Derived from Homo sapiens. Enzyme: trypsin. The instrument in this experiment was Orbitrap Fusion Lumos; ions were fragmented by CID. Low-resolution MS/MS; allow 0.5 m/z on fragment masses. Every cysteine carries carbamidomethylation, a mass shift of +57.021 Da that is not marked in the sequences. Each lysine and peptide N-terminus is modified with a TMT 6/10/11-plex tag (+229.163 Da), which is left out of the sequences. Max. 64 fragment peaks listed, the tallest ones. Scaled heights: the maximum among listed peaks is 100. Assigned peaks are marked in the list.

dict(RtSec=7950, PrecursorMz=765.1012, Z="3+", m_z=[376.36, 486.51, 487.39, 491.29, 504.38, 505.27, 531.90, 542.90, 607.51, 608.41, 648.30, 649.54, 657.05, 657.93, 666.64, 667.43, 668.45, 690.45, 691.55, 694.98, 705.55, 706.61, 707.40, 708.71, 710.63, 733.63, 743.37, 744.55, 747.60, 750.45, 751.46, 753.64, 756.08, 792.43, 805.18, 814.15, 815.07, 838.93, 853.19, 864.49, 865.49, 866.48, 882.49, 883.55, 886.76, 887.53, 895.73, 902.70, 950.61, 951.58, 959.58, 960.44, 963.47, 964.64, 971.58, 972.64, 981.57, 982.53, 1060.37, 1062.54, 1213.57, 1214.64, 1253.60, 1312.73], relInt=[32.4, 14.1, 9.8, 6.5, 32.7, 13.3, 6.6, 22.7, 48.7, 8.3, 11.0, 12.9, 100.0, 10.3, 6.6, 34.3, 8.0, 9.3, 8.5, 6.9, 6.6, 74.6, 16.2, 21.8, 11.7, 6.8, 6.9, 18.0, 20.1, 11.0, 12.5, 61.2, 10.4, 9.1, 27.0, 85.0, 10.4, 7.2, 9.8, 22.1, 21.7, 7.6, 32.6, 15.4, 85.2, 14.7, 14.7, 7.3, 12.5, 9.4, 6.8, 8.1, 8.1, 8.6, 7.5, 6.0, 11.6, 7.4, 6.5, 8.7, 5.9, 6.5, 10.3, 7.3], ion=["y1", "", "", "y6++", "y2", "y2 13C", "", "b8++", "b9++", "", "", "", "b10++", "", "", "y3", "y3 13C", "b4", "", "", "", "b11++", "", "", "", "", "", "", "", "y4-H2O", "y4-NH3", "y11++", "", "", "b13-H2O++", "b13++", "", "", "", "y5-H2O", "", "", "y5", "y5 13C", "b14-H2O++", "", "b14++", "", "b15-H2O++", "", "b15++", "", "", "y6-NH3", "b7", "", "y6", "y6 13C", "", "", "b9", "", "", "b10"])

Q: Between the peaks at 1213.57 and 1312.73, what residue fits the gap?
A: They sit 99.16 apart, and that matches valine (V) (residue mass 99.07).

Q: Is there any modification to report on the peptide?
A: Negative.

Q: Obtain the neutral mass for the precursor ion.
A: From (m/z − 1.00728) × 3 we get 2292.282 Da.

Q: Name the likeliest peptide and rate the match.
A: TEVMPLALEVVNTYQK, probability 99%